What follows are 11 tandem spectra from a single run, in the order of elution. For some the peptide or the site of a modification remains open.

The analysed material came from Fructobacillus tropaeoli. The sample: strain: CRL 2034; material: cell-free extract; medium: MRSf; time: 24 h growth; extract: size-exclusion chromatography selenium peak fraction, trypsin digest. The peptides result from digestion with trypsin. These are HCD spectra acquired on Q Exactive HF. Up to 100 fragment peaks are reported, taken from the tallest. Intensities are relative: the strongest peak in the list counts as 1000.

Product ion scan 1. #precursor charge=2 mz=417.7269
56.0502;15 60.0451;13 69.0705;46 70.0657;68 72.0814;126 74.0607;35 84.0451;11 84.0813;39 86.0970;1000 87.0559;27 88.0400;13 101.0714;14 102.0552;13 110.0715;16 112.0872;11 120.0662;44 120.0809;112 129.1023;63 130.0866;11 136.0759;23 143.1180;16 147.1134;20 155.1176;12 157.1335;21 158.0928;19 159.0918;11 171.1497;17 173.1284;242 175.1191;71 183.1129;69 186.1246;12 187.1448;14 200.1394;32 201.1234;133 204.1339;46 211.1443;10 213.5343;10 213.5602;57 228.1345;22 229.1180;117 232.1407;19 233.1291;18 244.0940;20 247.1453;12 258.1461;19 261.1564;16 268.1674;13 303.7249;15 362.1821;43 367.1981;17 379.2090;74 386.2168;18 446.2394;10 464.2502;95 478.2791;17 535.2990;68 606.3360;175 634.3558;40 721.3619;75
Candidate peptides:
1. IDAGVFGR | high, 99%
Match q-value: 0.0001; Protein match: Neutral endopeptidase O (FTRO_0070370, A0A3F3H2L5)
Peak annotations:
- y1, 175.1191
- y2, 232.1407
- y3, 379.2090
- y4, 478.2791
- y5, 535.2990
- y6, 606.3360
- y7, 721.3619
- b2, 229.1180
- y1-NH3, 158.0928
- y3-NH3, 362.1821
- a2, 201.1234
- internal AGV, 228.1345
- internal DAG, 244.0940
- internal VF, 247.1453
- imm V, 72.0814
- imm L/I, 86.0970
- imm D, 88.0400
- imm R-NH3, 112.0872
- imm F, 120.0809
Apparently also in the isolation window: SLGLPYGK (2+, m/z 417.74): y1 147.1134, y2 204.1339, b3 258.1461, y3 367.1981, y4 464.2502, y6 634.3558

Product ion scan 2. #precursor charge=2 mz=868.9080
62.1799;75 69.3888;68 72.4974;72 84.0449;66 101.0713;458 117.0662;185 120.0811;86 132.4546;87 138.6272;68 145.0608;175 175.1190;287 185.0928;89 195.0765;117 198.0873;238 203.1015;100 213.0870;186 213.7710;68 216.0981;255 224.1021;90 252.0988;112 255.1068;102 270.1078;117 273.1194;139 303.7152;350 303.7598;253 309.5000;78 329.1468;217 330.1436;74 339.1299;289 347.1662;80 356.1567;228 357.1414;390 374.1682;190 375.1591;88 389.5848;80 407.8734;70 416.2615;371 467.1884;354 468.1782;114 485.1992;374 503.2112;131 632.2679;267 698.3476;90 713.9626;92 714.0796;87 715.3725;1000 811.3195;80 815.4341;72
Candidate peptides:
1. ETGSQFASDVPSDQLR | fairly high, 90%
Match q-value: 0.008; Protein match: LytR-Cps2A-Psr (LCP) family (Peptidoglyca n teichoic acid transferase) (Cps2a) (FTRO_0041500, A0A3F3H9F5)
Peak annotations:
- y1, 175.1190
- y3, 416.2615
- y6, 715.3725
- b5, 503.2112
- y6-NH3, 698.3476
- b2-H2O, 213.0870
- b3-H2O, 270.1078
- b4-H2O, 357.1414
- b5-H2O, 485.1992
- b6-H2O, 632.2679
- a2, 203.1015
- internal GSQ-H2O, 255.1068
- internal GSQ, 273.1194
- internal TGSQ, 374.1682
- imm E-H2O, 84.0449
- imm Q, 101.0713
- imm F, 120.0811

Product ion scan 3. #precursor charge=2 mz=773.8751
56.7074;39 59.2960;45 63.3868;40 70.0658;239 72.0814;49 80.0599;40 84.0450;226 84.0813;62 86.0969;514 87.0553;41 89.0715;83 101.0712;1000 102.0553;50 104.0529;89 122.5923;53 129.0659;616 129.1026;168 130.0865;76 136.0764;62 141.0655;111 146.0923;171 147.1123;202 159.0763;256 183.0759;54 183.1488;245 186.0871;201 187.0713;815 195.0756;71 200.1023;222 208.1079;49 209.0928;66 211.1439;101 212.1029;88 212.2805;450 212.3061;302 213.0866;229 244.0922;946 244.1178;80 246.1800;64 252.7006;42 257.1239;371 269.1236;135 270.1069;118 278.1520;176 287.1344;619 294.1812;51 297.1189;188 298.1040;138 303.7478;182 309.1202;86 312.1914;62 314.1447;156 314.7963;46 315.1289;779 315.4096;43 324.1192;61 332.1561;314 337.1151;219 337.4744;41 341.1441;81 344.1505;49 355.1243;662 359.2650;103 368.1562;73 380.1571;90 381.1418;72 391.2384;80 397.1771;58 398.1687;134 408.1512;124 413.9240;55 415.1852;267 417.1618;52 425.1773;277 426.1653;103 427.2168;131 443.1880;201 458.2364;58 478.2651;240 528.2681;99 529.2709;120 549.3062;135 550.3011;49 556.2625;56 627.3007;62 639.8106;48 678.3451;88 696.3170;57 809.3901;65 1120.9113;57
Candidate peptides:
1. GEGAQPITDEASLMK | high, 99%
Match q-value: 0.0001
Peak annotations:
- y1, 147.1123
- y2, 278.1520
- y3, 391.2384
- y4, 478.2651
- y5, 549.3062
- y6, 678.3451
- b2, 187.0713
- b3, 244.0922
- b4, 315.1289
- b5, 443.1880
- y1-H2O, 129.1026
- y1-NH3, 130.0865
- b4-H2O, 297.1189
- b5-H2O, 425.1773
- b5-NH3, 426.1653
- a2, 159.0763
- a4, 287.1344
- internal GAQ, 257.1239
- internal PIT-H2O, 294.1812
- internal PIT, 312.1914
- internal TDEA, 417.1618
- internal PITD, 427.2168
- internal PITDE, 556.2625
- internal PITDEA, 627.3007
- imm P, 70.0658
- imm E-H2O, 84.0450
- imm K-NH3, 84.0813
- imm L/I, 86.0969
- imm Q, 101.0712
- imm E, 102.0553
- imm M, 104.0529

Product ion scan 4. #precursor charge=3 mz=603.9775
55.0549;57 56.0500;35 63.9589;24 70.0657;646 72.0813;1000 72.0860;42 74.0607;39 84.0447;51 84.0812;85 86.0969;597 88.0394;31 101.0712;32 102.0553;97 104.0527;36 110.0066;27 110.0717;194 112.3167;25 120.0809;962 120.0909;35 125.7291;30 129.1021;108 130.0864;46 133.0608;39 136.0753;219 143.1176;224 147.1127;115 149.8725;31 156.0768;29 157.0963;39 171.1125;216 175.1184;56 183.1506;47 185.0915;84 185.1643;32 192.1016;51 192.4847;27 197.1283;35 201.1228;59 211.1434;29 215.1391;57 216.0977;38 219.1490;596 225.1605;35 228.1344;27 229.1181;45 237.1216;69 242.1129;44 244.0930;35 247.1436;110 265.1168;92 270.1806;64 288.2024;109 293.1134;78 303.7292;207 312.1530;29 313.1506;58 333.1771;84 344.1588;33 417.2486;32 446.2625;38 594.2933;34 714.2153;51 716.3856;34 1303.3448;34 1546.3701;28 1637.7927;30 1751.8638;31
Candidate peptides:
1. FVYTPLHGTGQYIGEK | medium, 70%
Peak annotations:
- y1, 147.1127
- y1++, 74.0607
- y3, 333.1771
- y4, 446.2625
- b2, 247.1436
- y1-H2O, 129.1021
- y1-NH3, 130.0864
- a2, 219.1490
- internal IG-CO, 143.1176
- internal IG, 171.1125
- internal PL-CO, 183.1506
- internal PL, 211.1434
- internal GTG, 216.0977
- internal YT-CO, 237.1216
- internal YT, 265.1168
- internal GTGQ, 344.1588
- imm P, 70.0657
- imm V, 72.0813
- imm E-H2O, 84.0447
- imm K-NH3, 84.0812
- imm L/I, 86.0969
- imm Q, 101.0712
- imm E, 102.0553
- imm H, 110.0717
- imm F, 120.0809
- imm Y, 136.0753

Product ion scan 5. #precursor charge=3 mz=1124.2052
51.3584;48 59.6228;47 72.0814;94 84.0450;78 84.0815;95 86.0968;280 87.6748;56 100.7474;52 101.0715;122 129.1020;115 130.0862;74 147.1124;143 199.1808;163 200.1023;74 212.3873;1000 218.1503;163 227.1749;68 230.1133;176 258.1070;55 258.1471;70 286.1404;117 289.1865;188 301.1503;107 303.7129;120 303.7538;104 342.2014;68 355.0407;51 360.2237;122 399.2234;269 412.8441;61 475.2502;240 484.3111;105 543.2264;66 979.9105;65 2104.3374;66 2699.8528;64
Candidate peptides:
1. IIDGIQETAENNNQAAVTQAQSDADNAIDAAAK | fairly high, 90%
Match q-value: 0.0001; Protein match: Exopolysaccharide export protein/domain GumC/Wzc1 (GumC) (R53137_KAKDMLNK_00104, A0ABN9YNG7)
Peak annotations:
- y1, 147.1124
- y2, 218.1503
- y3, 289.1865
- y4, 360.2237
- y5, 475.2502
- b2, 227.1749
- b3, 342.2014
- b4, 399.2234
- y1-H2O, 129.1020
- y1-NH3, 130.0862
- a2, 199.1808
- internal DAA, 258.1070
- internal IDG, 286.1404
- internal TQA, 301.1503
- imm V, 72.0814
- imm E-H2O, 84.0450
- imm K-NH3, 84.0815
- imm L/I, 86.0968
- imm Q, 101.0715

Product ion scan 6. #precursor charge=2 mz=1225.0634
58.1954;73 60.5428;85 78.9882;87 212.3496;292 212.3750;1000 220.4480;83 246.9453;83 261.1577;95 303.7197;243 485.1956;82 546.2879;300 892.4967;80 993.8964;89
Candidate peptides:
1. LFDQQSGQMEYGMQFLPTSNK | low, 60%
Peak annotations:
- y5, 546.2879
- b2, 261.1577

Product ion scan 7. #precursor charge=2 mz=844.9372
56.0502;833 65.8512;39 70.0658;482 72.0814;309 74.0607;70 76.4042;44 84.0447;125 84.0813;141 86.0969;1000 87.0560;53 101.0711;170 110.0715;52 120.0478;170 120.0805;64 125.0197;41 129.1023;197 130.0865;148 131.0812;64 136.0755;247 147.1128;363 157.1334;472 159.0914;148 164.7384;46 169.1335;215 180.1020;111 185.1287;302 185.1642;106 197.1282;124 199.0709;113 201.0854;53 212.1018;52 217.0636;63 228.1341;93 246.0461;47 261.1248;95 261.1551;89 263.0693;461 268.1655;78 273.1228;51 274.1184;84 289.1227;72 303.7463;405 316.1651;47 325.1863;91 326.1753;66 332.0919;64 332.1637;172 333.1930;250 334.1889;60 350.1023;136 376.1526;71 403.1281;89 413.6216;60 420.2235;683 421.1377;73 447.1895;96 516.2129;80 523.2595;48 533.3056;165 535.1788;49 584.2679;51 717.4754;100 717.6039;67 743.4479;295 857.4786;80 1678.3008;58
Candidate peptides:
1. ALM(ox)DSANINPLLSWK | high, 99%
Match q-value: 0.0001
Peak annotations:
- y1, 147.1128
- y2, 333.1930
- y3, 420.2235
- y4, 533.3056
- y6, 743.4479
- y7, 857.4786
- b2, 185.1287
- b3, 332.1637
- b4, 447.1895
- y1-H2O, 129.1023
- y1-NH3, 130.0865
- y2-NH3, 316.1651
- b3-CH4SO, 268.1655
- b5-H2O, 516.2129
- a2, 157.1334
- internal NP, 212.1018
- internal NI, 228.1341
- internal LM(ox), 261.1248
- internal M(ox)D, 263.0693
- internal SW, 274.1184
- internal INP, 325.1863
- internal M(ox)DS-H2O, 332.0919
- internal M(ox)DS, 350.1023
- internal LM(ox)D, 376.1526
- internal M(ox)DSA, 421.1377
- imm P, 70.0658
- imm K-NH3, 84.0813
- imm L/I, 86.0969
- imm N, 87.0560
- imm W, 159.0914

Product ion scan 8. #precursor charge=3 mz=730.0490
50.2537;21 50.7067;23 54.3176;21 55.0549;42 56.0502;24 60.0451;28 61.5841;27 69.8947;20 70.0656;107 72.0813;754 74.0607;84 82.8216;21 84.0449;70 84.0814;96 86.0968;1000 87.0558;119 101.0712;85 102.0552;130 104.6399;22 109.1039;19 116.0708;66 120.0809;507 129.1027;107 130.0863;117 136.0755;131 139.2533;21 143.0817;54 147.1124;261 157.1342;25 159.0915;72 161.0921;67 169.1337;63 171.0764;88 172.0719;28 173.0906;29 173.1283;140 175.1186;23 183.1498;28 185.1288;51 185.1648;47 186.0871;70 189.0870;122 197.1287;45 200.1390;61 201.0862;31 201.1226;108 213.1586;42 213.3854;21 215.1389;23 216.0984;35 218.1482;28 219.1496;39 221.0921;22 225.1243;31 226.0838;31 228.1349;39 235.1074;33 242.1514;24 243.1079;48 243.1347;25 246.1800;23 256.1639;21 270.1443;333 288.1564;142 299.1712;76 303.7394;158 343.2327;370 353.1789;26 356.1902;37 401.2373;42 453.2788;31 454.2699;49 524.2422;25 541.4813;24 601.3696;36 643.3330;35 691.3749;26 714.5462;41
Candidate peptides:
1. STVIGNALANLAEENGYQPVK | fairly high, 90%
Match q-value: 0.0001; Protein match: Arginine--tRNA ligase (argS, A0ABM9MSD0)
Peak annotations:
- y1, 147.1124
- y1++, 74.0607
- y2, 246.1800
- y3, 343.2327
- y6, 691.3749
- b2, 189.0870
- b3, 288.1564
- b4, 401.2373
- b7, 643.3330
- y1-H2O, 129.1027
- y1-NH3, 130.0863
- y4-H2O, 453.2788
- y4-NH3, 454.2699
- b2-H2O, 171.0764
- b3-H2O, 270.1443
- a1, 60.0451
- a2, 161.0921
- internal AL-CO, 157.1342
- internal PV-CO, 169.1337
- internal GN, 172.0719
- internal AE-CO, 173.0906
- internal TV-CO, 173.1283
- internal AL, 185.1288
- internal VI-CO, 185.1648
- internal NA, 186.0871
- internal PV, 197.1287
- internal NL-CO, 200.1390
- internal AE, 201.0862
- internal TV, 201.1226
- internal VI, 213.1586
- internal GY, 221.0921
- internal NL, 228.1349
- internal GNA, 243.1079
- internal ALA, 256.1639
- internal NAL, 299.1712
- internal IGNA, 356.1902
- imm P, 70.0656
- imm V, 72.0813
- imm E-H2O, 84.0449
- imm K-NH3, 84.0814
- imm L/I, 86.0968
- imm N, 87.0558
- imm Q, 101.0712
- imm E, 102.0552
- imm Y, 136.0755

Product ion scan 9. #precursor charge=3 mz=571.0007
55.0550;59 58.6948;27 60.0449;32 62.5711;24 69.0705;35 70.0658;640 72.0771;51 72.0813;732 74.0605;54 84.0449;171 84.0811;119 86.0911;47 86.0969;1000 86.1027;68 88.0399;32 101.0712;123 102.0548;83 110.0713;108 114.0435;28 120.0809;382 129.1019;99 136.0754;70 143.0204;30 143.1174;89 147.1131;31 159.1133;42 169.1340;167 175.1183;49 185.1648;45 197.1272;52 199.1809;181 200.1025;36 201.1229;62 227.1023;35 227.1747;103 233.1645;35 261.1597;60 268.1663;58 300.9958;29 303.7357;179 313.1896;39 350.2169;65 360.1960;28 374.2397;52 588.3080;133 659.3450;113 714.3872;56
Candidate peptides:
1. ILFLAQPVAVAGENLR | fairly high, 90%
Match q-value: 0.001
Peak annotations:
- y1, 175.1183
- y5, 588.3080
- y6, 659.3450
- b2, 227.1747
- b3, 374.2397
- a2, 199.1809
- internal PV-CO, 169.1340
- internal PV, 197.1272
- internal AQ, 200.1025
- internal LF-CO, 233.1645
- internal LF, 261.1597
- internal PVA, 268.1663
- imm P, 70.0658
- imm V, 72.0813
- imm E-H2O, 84.0449
- imm L/I, 86.0969
- imm Q, 101.0712
- imm E, 102.0548
- imm F, 120.0809

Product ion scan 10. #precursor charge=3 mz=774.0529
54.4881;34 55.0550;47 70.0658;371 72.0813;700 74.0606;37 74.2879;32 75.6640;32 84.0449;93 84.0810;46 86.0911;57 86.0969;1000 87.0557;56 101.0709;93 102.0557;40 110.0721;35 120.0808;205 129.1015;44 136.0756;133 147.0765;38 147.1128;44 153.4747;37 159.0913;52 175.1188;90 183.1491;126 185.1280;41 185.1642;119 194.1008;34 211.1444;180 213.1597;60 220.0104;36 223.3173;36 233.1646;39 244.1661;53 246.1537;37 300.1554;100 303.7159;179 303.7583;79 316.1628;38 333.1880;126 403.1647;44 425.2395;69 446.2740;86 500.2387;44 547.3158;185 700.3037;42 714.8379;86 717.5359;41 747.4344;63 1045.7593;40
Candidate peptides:
1. ADIAEMAFPLVDGDQSITISAR | fairly high, 90%
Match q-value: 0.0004; Protein match: GTPase HflX (hflX, A0A3F3H2F8)
Peak annotations:
- y1, 175.1188
- y2, 246.1537
- y3, 333.1880
- y4, 446.2740
- y5, 547.3158
- y7, 747.4344
- b3, 300.1554
- b5, 500.2387
- y3-NH3, 316.1628
- internal PL-CO, 183.1491
- internal IA, 185.1280
- internal LV-CO, 185.1642
- internal PL, 211.1444
- internal LV, 213.1597
- internal AEMA, 403.1647
- internal PLVD, 425.2395
- imm P, 70.0658
- imm V, 72.0813
- imm T, 74.0606
- imm E-H2O, 84.0449
- imm L/I, 86.0969
- imm Q, 101.0709
- imm E, 102.0557
- imm F, 120.0808

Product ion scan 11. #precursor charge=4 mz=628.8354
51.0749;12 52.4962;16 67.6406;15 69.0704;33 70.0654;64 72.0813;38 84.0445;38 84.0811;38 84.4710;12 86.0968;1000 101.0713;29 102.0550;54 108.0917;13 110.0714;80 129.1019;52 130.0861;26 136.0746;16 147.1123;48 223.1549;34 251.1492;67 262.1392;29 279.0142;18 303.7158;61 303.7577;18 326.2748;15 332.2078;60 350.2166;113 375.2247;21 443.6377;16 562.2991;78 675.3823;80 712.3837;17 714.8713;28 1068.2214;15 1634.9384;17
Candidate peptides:
1. HIVPDIIESINHHLDLYQLDK | fairly high, 90%
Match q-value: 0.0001; Protein match: Glucokinase (FTRO_0030260, A0A3F3H0D9)
Peak annotations:
- y1, 147.1123
- y2, 262.1392
- y3, 375.2247
- b2, 251.1492
- b3, 350.2166
- b5, 562.2991
- b6, 675.3823
- y1-H2O, 129.1019
- y1-NH3, 130.0861
- b3-H2O, 332.2078
- a2, 223.1549
- imm P, 70.0654
- imm V, 72.0813
- imm E-H2O, 84.0445
- imm K-NH3, 84.0811
- imm L/I, 86.0968
- imm Q, 101.0713
- imm E, 102.0550
- imm H, 110.0714
- imm Y, 136.0746